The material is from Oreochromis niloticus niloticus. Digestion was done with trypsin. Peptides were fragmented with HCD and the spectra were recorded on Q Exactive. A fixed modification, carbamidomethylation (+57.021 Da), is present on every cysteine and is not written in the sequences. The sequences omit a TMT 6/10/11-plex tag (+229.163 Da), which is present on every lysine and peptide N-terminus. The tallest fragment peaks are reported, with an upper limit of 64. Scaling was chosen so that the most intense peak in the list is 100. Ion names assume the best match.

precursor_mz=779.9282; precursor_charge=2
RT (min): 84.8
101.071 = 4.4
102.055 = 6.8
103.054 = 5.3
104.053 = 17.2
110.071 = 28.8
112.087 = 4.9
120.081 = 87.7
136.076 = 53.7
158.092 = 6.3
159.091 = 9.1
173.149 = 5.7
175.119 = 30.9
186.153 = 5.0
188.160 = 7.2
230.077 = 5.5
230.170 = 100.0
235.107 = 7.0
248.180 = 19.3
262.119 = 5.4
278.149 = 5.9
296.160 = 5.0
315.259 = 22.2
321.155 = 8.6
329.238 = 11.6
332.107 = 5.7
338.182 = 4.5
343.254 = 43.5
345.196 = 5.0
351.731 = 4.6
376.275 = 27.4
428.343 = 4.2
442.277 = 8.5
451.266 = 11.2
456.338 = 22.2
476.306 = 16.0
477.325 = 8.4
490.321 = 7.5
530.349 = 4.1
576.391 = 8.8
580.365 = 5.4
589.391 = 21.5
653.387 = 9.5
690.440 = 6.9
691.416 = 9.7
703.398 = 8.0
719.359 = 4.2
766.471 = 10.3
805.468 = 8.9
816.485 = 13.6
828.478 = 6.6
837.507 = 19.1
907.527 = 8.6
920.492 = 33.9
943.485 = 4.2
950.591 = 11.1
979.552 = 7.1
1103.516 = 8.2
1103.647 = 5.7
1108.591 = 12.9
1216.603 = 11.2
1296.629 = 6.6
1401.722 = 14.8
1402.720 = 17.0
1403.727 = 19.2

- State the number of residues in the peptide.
  Length: 10 residues.

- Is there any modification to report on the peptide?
  No modifications to list.

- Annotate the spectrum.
  175.119 y1 +R; 338.182 y2 +Y; 451.266 y3 +I; 943.485 y7; 1103.516 y8 +C; 1216.603 y9 +L; 343.254 b1 +L; 456.338 b2 +L; 703.398 b4 +CS; 816.485 b5 +L; 979.552 b6 +Y; 1108.591 b7 +E; 158.092 y1-NH3; 321.155 y2-NH3; 315.259 a1; 428.343 a2; 102.055 Imm-E; 112.087 Imm-R-NH3; 136.076 Imm-Y; 230.170 intact tag

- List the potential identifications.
  LLCSLYEIYR
ID confidence: secure

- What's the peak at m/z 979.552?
  The peak at m/z 979.552 is b6: the first 6 residues (LLCSLY), charge 1+.

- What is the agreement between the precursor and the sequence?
  The deviation from the calculated m/z of 779.9287 is -0.6 ppm.

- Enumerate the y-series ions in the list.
  y1, y2, y3, y7, y8 and y9.

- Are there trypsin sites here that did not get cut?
  No.